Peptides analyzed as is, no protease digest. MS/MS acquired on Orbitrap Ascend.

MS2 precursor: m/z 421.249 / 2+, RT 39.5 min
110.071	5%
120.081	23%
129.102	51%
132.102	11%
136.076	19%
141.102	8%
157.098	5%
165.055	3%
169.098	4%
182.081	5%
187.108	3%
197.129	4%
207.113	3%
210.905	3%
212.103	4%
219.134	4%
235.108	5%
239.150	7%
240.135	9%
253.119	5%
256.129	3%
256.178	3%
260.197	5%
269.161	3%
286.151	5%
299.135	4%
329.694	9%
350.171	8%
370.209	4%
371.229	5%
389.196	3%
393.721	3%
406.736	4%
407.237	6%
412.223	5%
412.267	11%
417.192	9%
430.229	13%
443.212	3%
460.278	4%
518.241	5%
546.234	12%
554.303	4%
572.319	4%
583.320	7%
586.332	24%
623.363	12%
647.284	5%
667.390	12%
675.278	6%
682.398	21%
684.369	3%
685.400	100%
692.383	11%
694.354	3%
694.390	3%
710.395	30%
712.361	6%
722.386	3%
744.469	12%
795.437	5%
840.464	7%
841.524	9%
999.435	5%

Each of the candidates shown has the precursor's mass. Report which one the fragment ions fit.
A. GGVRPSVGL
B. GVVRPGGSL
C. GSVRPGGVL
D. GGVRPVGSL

Chosen: B (GVVRPGGSL).

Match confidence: 99%
Peak annotations: 132.102: y1, 219.134: y2, 430.229: y5, 586.332: y6, 685.400: y7, 157.098: b2, 412.267: b4, 623.363: b7, 710.395: b8, 412.223: y5-H2O, 667.390: y7-H2O, 692.383: b8-H2O, 129.102: a2, 682.398: a8, 212.103: int PGG, 256.178: int VR, 299.135: int PGGS